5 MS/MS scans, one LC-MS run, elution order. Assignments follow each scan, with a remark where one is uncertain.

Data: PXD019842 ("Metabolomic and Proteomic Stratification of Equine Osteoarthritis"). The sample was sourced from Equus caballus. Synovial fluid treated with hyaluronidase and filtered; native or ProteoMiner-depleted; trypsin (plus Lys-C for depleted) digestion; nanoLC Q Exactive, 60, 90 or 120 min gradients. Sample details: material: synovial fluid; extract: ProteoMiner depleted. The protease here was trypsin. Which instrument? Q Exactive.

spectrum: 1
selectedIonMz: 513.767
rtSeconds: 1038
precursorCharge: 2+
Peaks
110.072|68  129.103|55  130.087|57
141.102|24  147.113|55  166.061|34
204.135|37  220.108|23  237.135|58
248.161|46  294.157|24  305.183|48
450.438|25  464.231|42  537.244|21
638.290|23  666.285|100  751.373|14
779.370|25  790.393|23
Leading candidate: VHE[Carbamidomethyl]NEITK
Confidence in the match: 0.55
Not ruled out: VHENE[Carbamidomethyl]ITK - 0.20
Fragment assignments (best match):
m/z 666.285: b5
m/z 110.072: imm(H)
m/z 237.135: b2
m/z 130.087: y1-NH3
m/z 129.103: y1-H2O
m/z 147.113: y1
m/z 248.161: y2
m/z 464.231: y7^2
m/z 779.370: b6
m/z 294.157: y5-NH3^2
m/z 638.290: a5
m/z 790.393: y6
m/z 537.244: b4
m/z 751.373: a6

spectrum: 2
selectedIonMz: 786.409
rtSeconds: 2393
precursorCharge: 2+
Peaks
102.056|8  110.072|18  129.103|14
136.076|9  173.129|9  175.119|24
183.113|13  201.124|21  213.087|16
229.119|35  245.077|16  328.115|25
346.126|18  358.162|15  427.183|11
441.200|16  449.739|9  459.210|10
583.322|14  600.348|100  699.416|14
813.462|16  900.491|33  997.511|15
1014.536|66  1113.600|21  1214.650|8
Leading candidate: IDETVNSNVPTNIR
Confidence in the match: 0.99
Not ruled out: none in contention
Modifications: none | Calculated monoisotopic mass: 1570.7951 Da | Residues whose order the peaks leave open: I1-D2, P10-I13
Fragment assignments:
m/z 600.348: y5
m/z 1014.536: y9
m/z 229.119: b2
m/z 900.491: y8
m/z 328.115: internal DET-H2O
m/z 175.119: y1
m/z 1113.600: y10
m/z 201.124: a2
m/z 346.126: internal DET
m/z 245.077: internal DE
m/z 441.200: b4-H2O
m/z 813.462: y7
m/z 997.511: y9-NH3
m/z 358.162: b3
m/z 583.322: y5-NH3
m/z 699.416: y6
m/z 459.210: b4
m/z 1214.650: y11
m/z 102.056: imm(E)

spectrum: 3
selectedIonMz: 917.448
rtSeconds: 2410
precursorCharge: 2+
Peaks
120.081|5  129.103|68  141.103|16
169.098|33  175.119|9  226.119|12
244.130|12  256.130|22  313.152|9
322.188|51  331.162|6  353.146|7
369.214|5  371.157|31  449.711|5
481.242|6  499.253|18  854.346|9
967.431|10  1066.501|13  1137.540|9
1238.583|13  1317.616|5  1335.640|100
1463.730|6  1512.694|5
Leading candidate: PASDKPTAVIC[Carbamidomethyl]QEDFR
Confidence in the match: 0.99
Not ruled out: none in contention
Modifications: carbamidomethylation on C11 | Calculated monoisotopic mass: 1832.8727 Da | Residues whose order the peaks leave open: P1-A2, C11-D14
Fragment assignments:
m/z 1335.640: y11
m/z 322.188: y2
m/z 169.098: b2
m/z 371.157: b4
m/z 256.130: b3
m/z 499.253: b5
m/z 141.103: a2
m/z 1238.583: y10
m/z 1066.501: y8
m/z 244.130: internal DK
m/z 967.431: y7
m/z 1137.540: y9
m/z 175.119: y1
m/z 313.152: internal SDK-H2O
m/z 854.346: y6
m/z 353.146: b4-H2O
m/z 331.162: internal SDK
m/z 1463.730: y12
m/z 481.242: b5-H2O
m/z 369.214: internal PTAV
m/z 1512.694: b14
m/z 120.081: imm(F)

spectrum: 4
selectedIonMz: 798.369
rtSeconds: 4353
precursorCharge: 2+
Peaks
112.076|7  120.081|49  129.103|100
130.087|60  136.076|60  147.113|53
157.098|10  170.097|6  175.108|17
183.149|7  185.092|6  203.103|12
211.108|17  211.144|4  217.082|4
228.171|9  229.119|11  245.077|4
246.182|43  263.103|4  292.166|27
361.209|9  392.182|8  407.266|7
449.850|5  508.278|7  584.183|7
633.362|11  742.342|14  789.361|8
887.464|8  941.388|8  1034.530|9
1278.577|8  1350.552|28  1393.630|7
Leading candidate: TTDEDFPLFFDVK and a sodium ion in place of a proton (+21.982 Da), position not fixed by the fragments
Confidence in the match: 0.90
Not ruled out: none in contention
Fragment assignments:
m/z 129.103: y1-H2O
m/z 130.087: y1-NH3
m/z 147.113: y1
m/z 120.081: imm(F)
m/z 246.182: y2
m/z 1350.552: b11
m/z 175.108: a2
m/z 203.103: b2
m/z 228.171: y2-H2O
m/z 361.209: y3
m/z 789.361: p-H2O^2
m/z 941.388: b8
m/z 183.149: internal PL-CO
m/z 1393.630: y11
m/z 508.278: y4
m/z 584.183: b5
m/z 185.092: b2-H2O
m/z 211.144: internal PL
m/z 217.082: internal TD
m/z 263.103: internal DF

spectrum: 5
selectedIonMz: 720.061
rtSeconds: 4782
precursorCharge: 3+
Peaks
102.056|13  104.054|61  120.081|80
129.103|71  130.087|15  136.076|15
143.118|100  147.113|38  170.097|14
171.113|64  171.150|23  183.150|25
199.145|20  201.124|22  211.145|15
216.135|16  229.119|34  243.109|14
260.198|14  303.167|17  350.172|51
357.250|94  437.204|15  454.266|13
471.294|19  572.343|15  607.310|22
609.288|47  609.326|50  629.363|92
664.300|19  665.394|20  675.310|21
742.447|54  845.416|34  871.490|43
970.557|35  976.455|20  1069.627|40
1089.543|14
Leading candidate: AVFN[Deamidated]GLNQMIVVELGTNPLK
Confidence in the match: 0.80
Not ruled out: AVFNGLN[Deamidated]QMIVVELGTNPLK - 0.15
Fragment assignments (best match):
m/z 143.118: a2
m/z 357.250: y3
m/z 629.363: y6
m/z 120.081: imm(F)
m/z 129.103: y1-H2O
m/z 171.113: b2
m/z 104.054: imm(M)
m/z 742.447: y7
m/z 871.490: y8
m/z 1069.627: y10
m/z 147.113: y1
m/z 970.557: y9
m/z 229.119: internal VE
m/z 845.416: b8
m/z 183.150: internal PL-CO
m/z 171.150: internal VV-CO
m/z 201.124: internal VE-CO
m/z 976.455: b9
m/z 199.145: internal VV
m/z 471.294: y4
m/z 130.087: y1-NH3
m/z 572.343: y5
m/z 211.145: internal PL
m/z 1089.543: b10
m/z 243.109: internal NQ
m/z 260.198: y2
m/z 454.266: y4-NH3
m/z 102.056: imm(E)